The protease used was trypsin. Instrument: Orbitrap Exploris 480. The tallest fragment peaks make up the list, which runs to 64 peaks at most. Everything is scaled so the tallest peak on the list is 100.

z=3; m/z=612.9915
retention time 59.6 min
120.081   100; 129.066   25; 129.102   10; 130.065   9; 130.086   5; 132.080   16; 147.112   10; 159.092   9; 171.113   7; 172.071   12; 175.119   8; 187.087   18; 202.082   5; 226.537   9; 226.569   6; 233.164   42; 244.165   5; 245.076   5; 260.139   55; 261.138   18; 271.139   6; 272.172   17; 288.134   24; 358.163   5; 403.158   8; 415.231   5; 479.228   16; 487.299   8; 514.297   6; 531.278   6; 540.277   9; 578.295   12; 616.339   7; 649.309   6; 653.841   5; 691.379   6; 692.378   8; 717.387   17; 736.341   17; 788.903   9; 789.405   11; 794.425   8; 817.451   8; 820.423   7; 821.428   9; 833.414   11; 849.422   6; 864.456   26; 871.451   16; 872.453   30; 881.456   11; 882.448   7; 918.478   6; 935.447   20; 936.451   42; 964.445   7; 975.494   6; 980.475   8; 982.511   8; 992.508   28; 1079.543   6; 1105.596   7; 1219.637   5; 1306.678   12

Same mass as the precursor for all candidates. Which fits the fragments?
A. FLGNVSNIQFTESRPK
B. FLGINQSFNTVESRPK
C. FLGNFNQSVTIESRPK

Result: A, FLGNVSNIQFTESRPK. The b and y ion matches total 12 for A, 5 for B and 5 for C.

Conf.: 0.99
Peak assignments:
120.08 → imm. F
129.10 → y(1)-H2O
130.09 → y(1)-NH3
147.11 → y(1)
233.16 → a(2)
244.17 → y(2)
271.14 → internal GNV
487.30 → y(4)
616.34 → y(5)
653.84 → y(11)^2
717.39 → y(6)
788.90 → y(14)^2
789.41 → y(14)^2 iso1
864.46 → y(7)
975.49 → y(8)-NH3
992.51 → y(8)
1105.60 → y(9)
1219.64 → y(10)
1306.68 → y(11)
Likely also present: TWDELVNM(ox)AK [z=2] - b(2) 288.13, b(3) 403.16, y(4) 479.23, y(5) 578.30, y(6) 691.38, y(7) 820.42, y(8) 935.45